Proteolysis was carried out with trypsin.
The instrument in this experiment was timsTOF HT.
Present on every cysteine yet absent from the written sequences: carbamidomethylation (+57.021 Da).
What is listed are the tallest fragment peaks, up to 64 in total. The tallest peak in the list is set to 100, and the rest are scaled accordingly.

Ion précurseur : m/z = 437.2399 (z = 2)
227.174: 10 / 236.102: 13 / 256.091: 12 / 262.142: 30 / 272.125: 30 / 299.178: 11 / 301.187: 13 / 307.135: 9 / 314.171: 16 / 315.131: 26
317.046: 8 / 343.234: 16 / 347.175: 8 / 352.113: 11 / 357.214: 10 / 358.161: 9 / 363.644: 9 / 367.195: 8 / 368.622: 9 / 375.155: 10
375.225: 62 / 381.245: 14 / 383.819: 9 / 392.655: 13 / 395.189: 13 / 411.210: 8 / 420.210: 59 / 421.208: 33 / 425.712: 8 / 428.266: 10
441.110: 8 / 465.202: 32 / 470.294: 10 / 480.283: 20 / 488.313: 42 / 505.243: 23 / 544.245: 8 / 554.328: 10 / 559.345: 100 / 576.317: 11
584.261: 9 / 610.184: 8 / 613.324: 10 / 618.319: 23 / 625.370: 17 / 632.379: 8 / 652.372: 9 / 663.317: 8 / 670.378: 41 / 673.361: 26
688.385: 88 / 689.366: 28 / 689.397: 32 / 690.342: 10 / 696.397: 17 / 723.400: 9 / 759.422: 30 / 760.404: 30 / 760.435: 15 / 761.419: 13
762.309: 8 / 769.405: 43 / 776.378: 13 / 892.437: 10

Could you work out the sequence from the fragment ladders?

The precursor at m/z 437.2399, charge 2+, has a neutral mass of 872.465 Da.

y series, reading in from the C-terminus, initial value water plus a proton (19.018):
y2 262.142: +243.124 = tentatively D + K, or R + S, order unknown
y3 375.225: +113.083 = L/I
y4 488.313: +113.088 = L/I
y5 559.345: +71.032 = A
y6 688.385: +129.040 = E
y7 759.422: +71.037 = A
Going from the last y ion to the whole peptide (MH+): 114.05 = N

That gives NAEALL<243.124>; these steps do not settle the rest. L is written for L/I.

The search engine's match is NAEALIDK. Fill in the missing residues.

The gap of 243.124 is DK, calculated 243.122.
Total: 872.460 Da calculated, 872.465 Da from the precursor.

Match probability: 99%
Peaks accounted for:
262.142,y2
272.125,internal-AEA
314.171,internal-EAL
315.131,b3
357.214,y3-18
375.225,y3
470.294,y4-18
488.313,y4
559.345,y5
670.378,y6-18
688.385,y6
759.422,y7